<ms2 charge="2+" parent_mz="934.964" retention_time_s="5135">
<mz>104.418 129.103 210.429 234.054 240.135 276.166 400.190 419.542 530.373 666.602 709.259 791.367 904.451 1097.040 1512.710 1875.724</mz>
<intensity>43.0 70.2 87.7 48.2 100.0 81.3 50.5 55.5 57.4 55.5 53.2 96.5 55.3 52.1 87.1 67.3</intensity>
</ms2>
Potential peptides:
#1 VTGVPYYNAIVWDDTR [fairly high, 90%]
Mods: none
Calculated monoisotopic mass: 1867.9105 Da
Explained intensity: 40%
Bond coverage: 4 of 15
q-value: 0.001
Protein: glycerol kinase (PTTT1_LOCUS44044, A0A8J9SF70)
Location: 97-112
Measured neutral mass: 1867.913 Da
Order not fixed by the main ion series: V1-V4, P5-A9, V11-D14, T15-R16
Ion assignments:
* 240.135 = b3-H2O
* 791.367 = y6
* 1512.710 = y12
* 276.166 = y2
* 904.451 = y7

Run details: Sample from Phaeodactylum tricornutum. Experimental condition: strain: Pt1 CCMP2561; material: cells; time: 7 days. Proteolysis: trypsin. The measurements used Q Exactive HF as the mass spectrometer and HCD for fragmentation.